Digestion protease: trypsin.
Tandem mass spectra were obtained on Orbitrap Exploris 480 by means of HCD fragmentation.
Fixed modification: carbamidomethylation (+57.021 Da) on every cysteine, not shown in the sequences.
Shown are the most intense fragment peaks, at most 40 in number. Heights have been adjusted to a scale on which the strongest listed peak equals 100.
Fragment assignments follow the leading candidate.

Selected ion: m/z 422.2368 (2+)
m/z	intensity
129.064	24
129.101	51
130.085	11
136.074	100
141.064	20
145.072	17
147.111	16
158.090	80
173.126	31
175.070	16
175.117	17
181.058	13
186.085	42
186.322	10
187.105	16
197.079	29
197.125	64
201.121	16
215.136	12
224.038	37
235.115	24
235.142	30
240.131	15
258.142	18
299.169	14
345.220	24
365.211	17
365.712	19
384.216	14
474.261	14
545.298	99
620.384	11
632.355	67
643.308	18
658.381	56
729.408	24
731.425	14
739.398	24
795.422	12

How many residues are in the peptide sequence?
8 residues.

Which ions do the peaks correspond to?
175.117 y(1) | 345.220 y(3) | 474.261 y(4) | 545.298 y(5) | 658.381 y(6) | 365.211 y(7)++ | 186.085 b(2) | 299.169 b(3) | 158.090 a(2)

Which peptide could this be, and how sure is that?
NAIAELGR - 0.99